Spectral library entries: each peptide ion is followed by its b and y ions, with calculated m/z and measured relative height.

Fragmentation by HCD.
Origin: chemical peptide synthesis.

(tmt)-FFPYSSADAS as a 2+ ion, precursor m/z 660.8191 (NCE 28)
106.0499 ... 5 <y1>,
177.0870 ... 18 <y2>,
292.1139 ... 6 <y3>,
363.1510 ... 2 <y4>,
377.2386 ... 9 <b1>,
524.3070 ... 77 <b2>,
621.3598 ... 5 <b3>,
784.4232 ... 100 <b4>,
871.4551 ... 66 <b5>,
958.4872 ... 23 <b6>,
1029.5243 ... 25 <b7>,
1144.5513 ... 43 <b8>

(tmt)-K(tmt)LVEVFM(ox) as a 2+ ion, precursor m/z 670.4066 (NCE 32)
166.0532 ... 20 <y1>,
313.1216 ... 24 <y2>,
412.1901 ... 1 <y3>,
464.8152 ... 91 <b4²⁺>,
514.3494 ... 100 <b5²⁺>,
587.4281 ... 8 <b1>,
587.8837 ... 79 <b6²⁺>,
700.5121 ... 6 <b2>,
799.5806 ... 10 <b3>,
928.6232 ... 27 <b4>,
1027.6915 ... 23 <b5>,
1174.7600 ... 7 <b6>

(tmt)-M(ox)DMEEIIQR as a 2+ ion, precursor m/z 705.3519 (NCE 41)
175.1190 ... 100 <y1>,
303.1775 ... 17 <y2>,
377.2056 ... 2 <b1>,
416.2616 ... 13 <y3>,
492.2325 ... 7 <b2>,
529.3456 ... 35 <y4>,
623.2730 ... 4 <b3>,
658.3882 ... 25 <y5>,
752.3156 ... 8 <b4>,
787.4308 ... 8 <y6>,
881.3582 ... 19 <b5>,
918.4713 ... 55 <y7>,
994.4423 ... 3 <b6>,
1033.4983 ... 30 <y8>

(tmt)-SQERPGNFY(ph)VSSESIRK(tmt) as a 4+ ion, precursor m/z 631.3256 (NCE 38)
266.6920 ... 6 <y2²⁺>,
317.2022 ... 14 <b1>,
323.2341 ... 11 <y3²⁺>,
365.7059 ... 56 <b4²⁺>,
366.7501 ... 100 <y4²⁺>,
376.2757 ... 66 <y1>,
431.2714 ... 13 <y5²⁺>,
442.7430 ... 18 <b6²⁺>,
445.2608 ... 19 <b2>,
474.7874 ... 18 <y6²⁺>,
499.7645 ... 36 <b7²⁺>,
508.9269 ... 4 <y10³⁺>,
518.3034 ... 21 <y7²⁺>,
567.8376 ... 28 <y8²⁺>,
573.2987 ... 29 <b8²⁺>,
574.3034 ... 36 <b3>,
598.2993 ... 23 <y13³⁺>,
650.3329 ... 8 <y14³⁺>,
689.3525 ... 28 <y9²⁺>,
694.8135 ... 26 <b9²⁺>,
716.3422 ... 11 <b16³⁺>,
744.3477 ... 15 <b10²⁺>,
762.8867 ... 22 <y10²⁺>,
787.8637 ... 11 <b11²⁺>,
819.9081 ... 8 <y11²⁺>,
831.3798 ... 7 <b12²⁺>,
848.4189 ... 16 <y12²⁺>,
895.9011 ... 18 <b13²⁺>,
896.9453 ... 26 <y13²⁺>

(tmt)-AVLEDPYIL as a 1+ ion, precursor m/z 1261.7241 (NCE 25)
301.2073 ... 4 <b1>,
400.2757 ... 8 <b2>,
505.3021 ... 2 <y4>,
513.3598 ... 7 <b3>,
642.4024 ... 14 <b4>,
749.3716 ... 12 <y6>,
757.4293 ... 100 <b5>,
854.4821 ... 2 <b6>,
862.4557 ... 2 <y7>,
1017.5454 ... 12 <b7>,
1130.6295 ... 26 <b8>

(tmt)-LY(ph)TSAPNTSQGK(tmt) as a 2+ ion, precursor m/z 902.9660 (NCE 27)
343.2543 ... 19 <b1>,
376.2757 ... 12 <y1>,
433.2972 ... 23 <y2>,
480.7692 ... 1 <y7²⁺>,
561.3558 ... 8 <y3>,
586.2839 ... 11 <b2>,
648.3878 ... 8 <y4>,
687.3316 ... 7 <b3>,
749.4355 ... 7 <y5>,
774.3636 ... 8 <b4>,
845.4008 ... 39 <b5>,
863.4784 ... 100 <y6>,
960.5312 ... 52 <y7>,
1031.5682 ... 6 <y8>,
1056.4965 ... 3 <b7>,
1118.6003 ... 5 <y9>,
1157.5441 ... 1 <b8>,
1219.6479 ... 5 <y10>,
1372.6348 ... 2 <b10>,
1429.6562 ... 3 <b11>,
1462.6776 ... 5 <y11>

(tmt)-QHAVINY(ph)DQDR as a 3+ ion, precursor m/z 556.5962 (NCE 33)
175.1190 ... 9 <y1>,
248.1475 ... 52 <b2²⁺>,
283.6660 ... 100 <b3²⁺>,
290.1459 ... 2 <y2>,
333.2003 ... 47 <b4²⁺>,
358.2288 ... 7 <b1>,
389.7423 ... 7 <b5²⁺>,
418.2045 ... 10 <y3>,
445.6556 ... 3 <y6²⁺>,
446.7637 ... 5 <b6²⁺>,
495.2877 ... 26 <b2>,
502.1977 ... 7 <y7²⁺>,
533.2314 ... 6 <y4>,
566.3248 ... 24 <b3>,
568.2786 ... 2 <b7²⁺>,
625.7921 ... 2 <b8²⁺>,
665.3932 ... 16 <b4>,
776.2610 ... 10 <y5>,
778.4773 ... 2 <b5>,
890.3040 ... 31 <y6>,
1003.3881 ... 24 <y7>,
1102.4564 ... 6 <y8>

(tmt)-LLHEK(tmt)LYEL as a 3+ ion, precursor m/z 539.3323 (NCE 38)
132.1019 ... 12 <y1>,
297.2023 ... 79 <b3²⁺>,
343.2543 ... 38 <b1>,
361.7236 ... 94 <b4²⁺>,
456.3383 ... 100 <b2>,
540.3525 ... 85 <b5²⁺>,
593.3973 ... 24 <b3>,
596.8945 ... 44 <b6²⁺>,
678.4262 ... 15 <b7²⁺>,
722.4398 ... 9 <b4>,
742.9475 ... 9 <b8²⁺>,
894.5498 ... 9 <y5>,
1023.5924 ... 6 <y6>

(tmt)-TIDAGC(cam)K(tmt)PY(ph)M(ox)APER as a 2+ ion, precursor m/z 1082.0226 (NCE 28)
175.1190 ... 24 <y1>,
331.2179 ... 11 <b1>,
401.2143 ... 16 <y3>,
444.3019 ... 14 <b2>,
472.2514 ... 5 <y4>,
559.3289 ... 100 <b3>,
619.2868 ... 2 <y5>,
630.3660 ... 12 <b4>,
687.3875 ... 7 <b5>,
767.3433 ... 4 <y10²⁺>,
802.8618 ... 46 <y11²⁺>,
847.4181 ... 8 <b6>,
860.3753 ... 9 <y12²⁺>,
881.9191 ... 3 <b11²⁺>,
916.9173 ... 10 <y13²⁺>,
959.3693 ... 34 <y7>,
994.9668 ... 3 <b13²⁺>,
1204.6760 ... 22 <b7>,
1316.6272 ... 3 <y8>,
1604.7163 ... 11 <y11>

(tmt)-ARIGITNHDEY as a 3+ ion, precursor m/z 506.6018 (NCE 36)
182.0812 ... 10 <y1>,
229.1579 ... 3 <b2²⁺>,
370.7527 ... 1 <b5²⁺>,
421.2765 ... 6 <b6²⁺>,
478.2979 ... 100 <b7²⁺>,
546.8274 ... 9 <b8²⁺>,
604.3409 ... 17 <b9²⁺>,
668.8622 ... 2 <b10²⁺>,
740.4980 ... 1 <b5>,
841.5457 ... 2 <b6>,
955.5886 ... 10 <b7>

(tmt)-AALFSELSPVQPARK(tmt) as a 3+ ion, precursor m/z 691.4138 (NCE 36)
266.6920 ... 2 <y2²⁺>,
301.2073 ... 65 <b1>,
302.2106 ... 7 <y3²⁺>,
350.7370 ... 19 <y4²⁺>,
372.2444 ... 76 <b2>,
376.2757 ... 41 <y1>,
414.7663 ... 10 <y5²⁺>,
464.3005 ... 1 <y6²⁺>,
485.3285 ... 80 <b3>,
512.8269 ... 70 <y7²⁺>,
532.3768 ... 3 <y2>,
556.3429 ... 35 <y8²⁺>,
603.4139 ... 3 <y3>,
612.8849 ... 58 <y9²⁺>,
632.3969 ... 55 <b4>,
677.4062 ... 19 <y10²⁺>,
700.4667 ... 44 <y4>,
719.4290 ... 35 <b5>,
720.9222 ... 46 <y11²⁺>,
794.4564 ... 76 <y12²⁺>,
828.5253 ... 17 <y5>,
848.4716 ... 100 <b6>,
848.9828 ... 10 <b14²⁺>,
850.9985 ... 40 <y13²⁺>,
886.5170 ... 50 <y14²⁺>,
927.5937 ... 10 <y6>,
961.5556 ... 37 <b7>,
1024.6465 ... 73 <y7>,
1048.5876 ... 54 <b8>,
1111.6785 ... 45 <y8>,
1145.6404 ... 1 <b9>,
1224.7626 ... 18 <y9>,
1244.7089 ... 9 <b10>,
1353.8052 ... 8 <y10>,
1372.7673 ... 6 <b11>,
1440.8372 ... 20 <y11>,
1587.9056 ... 11 <y12>,
1700.9896 ... 1 <y13>

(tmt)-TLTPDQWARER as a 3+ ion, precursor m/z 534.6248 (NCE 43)
175.1190 ... 100 <y1>,
230.6350 ... 1 <y3²⁺>,
266.1535 ... 5 <y4²⁺>,
304.1616 ... 26 <y2>,
331.2179 ... 97 <b1>,
359.1932 ... 10 <y5²⁺>,
423.2225 ... 64 <y6²⁺>,
444.3019 ... 97 <b2>,
460.2627 ... 2 <y3>,
480.7359 ... 3 <y7²⁺>,
529.2623 ... 14 <y8²⁺>,
531.2997 ... 9 <y4>,
545.3496 ... 81 <b3>,
579.7861 ... 5 <y9²⁺>,
636.3282 ... 1 <y10²⁺>,
649.8564 ... 2 <b9²⁺>,
714.3777 ... 5 <b10²⁺>,
717.3791 ... 4 <y5>,
757.4293 ... 29 <b5>,
845.4377 ... 4 <y6>,
885.4879 ... 5 <b6>,
960.4646 ... 1 <y7>,
1057.5173 ... 4 <y8>

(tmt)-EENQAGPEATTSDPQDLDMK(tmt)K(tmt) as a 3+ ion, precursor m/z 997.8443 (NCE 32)
359.2128 ... 4 <b1>,
367.2704 ... 1 <y2²⁺>,
376.2757 ... 7 <y1>,
432.7907 ... 25 <y3²⁺>,
488.2554 ... 5 <b2>,
490.3042 ... 3 <y4²⁺>,
546.8462 ... 20 <y5²⁺>,
602.2983 ... 4 <b3>,
604.3597 ... 3 <y6²⁺>,
668.3890 ... 1 <y7²⁺>,
716.9153 ... 100 <y8²⁺>,
730.3569 ... 12 <b4>,
733.5336 ... 2 <y2>,
774.4288 ... 3 <y9²⁺>,
801.3940 ... 17 <b5>,
817.9448 ... 3 <y10²⁺>,
858.4155 ... 14 <b6>,
864.5741 ... 4 <y3>,
868.4687 ... 3 <y11²⁺>,
918.9925 ... 3 <y12²⁺>,
954.5110 ... 7 <y13²⁺>,
979.6011 ... 5 <y4>,
1067.5587 ... 3 <y15²⁺>,
1084.5109 ... 7 <b8>,
1092.6852 ... 3 <y5>,
1096.0695 ... 5 <y16²⁺>,
1131.5880 ... 2 <y17²⁺>,
1155.5480 ... 5 <b9>,
1207.7120 ... 2 <y6>,
1252.6388 ... 1 <y19²⁺>,
1256.5956 ... 2 <b10>,
1308.6287 ... 2 <b20²⁺>,
1432.8234 ... 8 <y8>,
1444.6753 ... 1 <b12>,
1559.7023 ... 21 <b13>

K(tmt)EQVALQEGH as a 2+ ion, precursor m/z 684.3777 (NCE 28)
156.0768 ... 100 <y1>,
213.0982 ... 69 <y2>,
342.1408 ... 39 <y3>,
393.2396 ... 16 <b5²⁺>,
449.7816 ... 15 <b6²⁺>,
470.1994 ... 29 <y4>,
487.3078 ... 15 <b2>,
583.2834 ... 20 <y5>,
615.3663 ... 11 <b3>,
654.3206 ... 15 <y6>,
714.4348 ... 34 <b4>,
785.4719 ... 35 <b5>,
898.5559 ... 42 <b6>,
1026.6145 ... 36 <b7>,
1155.6571 ... 34 <b8>,
1212.6786 ... 57 <b9>